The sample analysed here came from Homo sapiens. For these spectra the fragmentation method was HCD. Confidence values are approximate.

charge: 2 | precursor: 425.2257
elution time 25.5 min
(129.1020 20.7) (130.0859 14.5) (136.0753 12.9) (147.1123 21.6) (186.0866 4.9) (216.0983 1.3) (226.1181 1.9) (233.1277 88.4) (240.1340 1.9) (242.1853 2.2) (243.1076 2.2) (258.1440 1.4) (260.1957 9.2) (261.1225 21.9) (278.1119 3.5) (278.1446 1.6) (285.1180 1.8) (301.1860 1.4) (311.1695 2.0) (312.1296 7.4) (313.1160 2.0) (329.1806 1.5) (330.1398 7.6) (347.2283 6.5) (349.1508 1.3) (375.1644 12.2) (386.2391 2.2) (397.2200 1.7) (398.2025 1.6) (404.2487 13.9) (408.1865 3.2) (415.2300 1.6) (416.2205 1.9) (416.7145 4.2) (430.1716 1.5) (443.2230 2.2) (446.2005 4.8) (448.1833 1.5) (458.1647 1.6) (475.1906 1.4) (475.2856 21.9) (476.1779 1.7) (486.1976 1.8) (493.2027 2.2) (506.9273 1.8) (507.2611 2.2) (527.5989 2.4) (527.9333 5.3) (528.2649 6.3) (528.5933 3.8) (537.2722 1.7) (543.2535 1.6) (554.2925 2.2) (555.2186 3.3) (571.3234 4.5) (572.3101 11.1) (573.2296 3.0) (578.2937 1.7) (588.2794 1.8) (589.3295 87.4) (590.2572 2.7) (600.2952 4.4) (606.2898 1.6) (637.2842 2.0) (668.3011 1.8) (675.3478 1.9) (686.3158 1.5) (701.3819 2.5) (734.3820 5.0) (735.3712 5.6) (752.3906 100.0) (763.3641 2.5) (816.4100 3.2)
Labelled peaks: y1 (147.11), y2 (260.20), y3 (347.23), y4 (404.25), y5 (475.29), y6 (589.33), y7 (752.39), b2 (261.12), b3 (375.16), b4 (446.20), b6 (590.26), y1-H2O (129.10), y1-NH3 (130.09), y2-H2O (242.19), y4-H2O (386.24), y6-H2O (571.32), y7-H2O (734.38), y7-NH3 (735.37), b5-NH3 (486.20), b6-NH3 (573.23), b7-NH3 (686.32), a2 (233.13), p-H2O^2+ (416.22), p-NH3^2+ (416.71), int. NA (186.09), int. AGS (216.10), int. GSL-H2O (240.13), int. NAG (243.11), int. GSL (258.14), int. YN (278.11), int. AGSL (329.18), int. NAGS (330.14), int. YNA (349.15), immonium Y (136.08)
Possible peptides:
1. PYNAGSLK - confident
Modifications: none | Chemical formula: C38H60N10O12 | Calculated mass: 848.4392 Da | Bonds covered: 7 of 7 | Organism: Homo sapiens